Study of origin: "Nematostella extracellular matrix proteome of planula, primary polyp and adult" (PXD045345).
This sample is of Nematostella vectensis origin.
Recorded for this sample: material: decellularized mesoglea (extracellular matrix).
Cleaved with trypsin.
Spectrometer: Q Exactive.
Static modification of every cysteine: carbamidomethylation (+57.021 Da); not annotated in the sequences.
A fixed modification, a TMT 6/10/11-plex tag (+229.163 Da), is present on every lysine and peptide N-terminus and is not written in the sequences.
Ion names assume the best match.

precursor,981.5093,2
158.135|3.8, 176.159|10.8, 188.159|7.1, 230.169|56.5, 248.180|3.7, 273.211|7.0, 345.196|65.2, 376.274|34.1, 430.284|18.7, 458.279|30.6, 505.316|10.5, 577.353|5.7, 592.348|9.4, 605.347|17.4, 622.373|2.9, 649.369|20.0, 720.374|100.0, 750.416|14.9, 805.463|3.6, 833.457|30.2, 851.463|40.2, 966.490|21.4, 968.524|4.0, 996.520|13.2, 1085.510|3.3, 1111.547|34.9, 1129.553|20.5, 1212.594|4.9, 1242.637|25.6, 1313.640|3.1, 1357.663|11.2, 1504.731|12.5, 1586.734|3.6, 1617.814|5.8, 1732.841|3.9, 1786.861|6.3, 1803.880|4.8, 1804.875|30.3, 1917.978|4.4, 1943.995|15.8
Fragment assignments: 376.274 -> y1 +K; 505.316 -> y2 +E; 592.348 -> y3 +S; 649.369 -> y4 +G; 750.416 -> y5 +T; 851.463 -> y6 +T; 966.490 -> y7 +D; 1129.553 -> y8 +Y; 1242.637 -> y9 +L; 1357.663 -> y10 +D; 1504.731 -> y11 +F; 1617.814 -> y12 +I; 345.196 -> b1 +D; 458.279 -> b2 +I; 605.347 -> b3 +F; 720.374 -> b4 +D; 833.457 -> b5 +L; 996.520 -> b6 +Y; 1111.547 -> b7 +D; 1212.594 -> b8 +T; 1313.640 -> b9 +T; 1586.734 -> b12 +GSE; 430.284 -> a2; 577.353 -> a3; 805.463 -> a5; 968.524 -> a6; 230.169 -> whole tag
Sequence: DIFDLYDTTGSEK
Posterior probability: 0.99
Modifications: only the fixed ones; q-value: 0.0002; Order taken from the database: none